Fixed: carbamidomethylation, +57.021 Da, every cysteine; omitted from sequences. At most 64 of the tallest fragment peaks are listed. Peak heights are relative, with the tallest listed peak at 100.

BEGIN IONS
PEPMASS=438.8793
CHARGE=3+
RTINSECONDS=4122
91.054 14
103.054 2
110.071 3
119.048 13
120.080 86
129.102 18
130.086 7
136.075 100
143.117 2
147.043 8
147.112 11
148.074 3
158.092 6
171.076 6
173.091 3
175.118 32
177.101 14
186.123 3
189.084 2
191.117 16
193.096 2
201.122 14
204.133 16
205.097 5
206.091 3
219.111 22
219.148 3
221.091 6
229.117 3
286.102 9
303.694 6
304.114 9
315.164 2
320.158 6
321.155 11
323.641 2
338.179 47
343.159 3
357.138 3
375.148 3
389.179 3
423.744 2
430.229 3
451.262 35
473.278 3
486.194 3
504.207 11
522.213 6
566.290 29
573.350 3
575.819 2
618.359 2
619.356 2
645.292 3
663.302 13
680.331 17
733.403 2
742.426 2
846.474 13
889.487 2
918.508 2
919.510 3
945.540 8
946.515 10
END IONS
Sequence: FATSDLNDLYR
Reliability: very likely, 90%
Molecular formula: C58H87N15O20
Monoisotopic mass: 1313.6252 Da
Precursor error: -6.9 ppm
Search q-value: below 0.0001
Protein's organism: Streptococcus mutans
Precursor neutral mass: 1313.616 Da
Order taken from the database: F1-A2, S4-D5
Peak assignments: 120.080 F immonium, 136.075 Y immonium, 158.092 y1-NH3, 171.076 internal-TS-H2O, 173.091 internal-AT, 175.118 y1, 189.084 internal-TS, 191.117 a2, 201.122 internal-DL-CO, 219.111 b2, 229.117 internal-DL, 286.102 internal-TSD-H2O, 304.114 internal-TSD, 320.158 b3, 321.155 y2-NH3, 338.179 y2, 343.159 internal-DLN, 375.148 internal-ATSD, 389.179 b4-H2O, 451.262 y3, 504.207 b5-H2O, 522.213 b5, 566.290 y4, 663.302 y5-NH3, 680.331 y5

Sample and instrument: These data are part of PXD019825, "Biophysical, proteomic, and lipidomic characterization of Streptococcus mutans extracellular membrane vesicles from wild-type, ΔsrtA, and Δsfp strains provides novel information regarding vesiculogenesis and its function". The sample was sourced from Streptococcus mutans serotype C. Recorded for this sample: material: cytoplasmic membrane; medium: Terleckyj defined medium; genotype: srtA deletion. Protein digestion was performed with trypsin. Instrument = Q Exactive HF.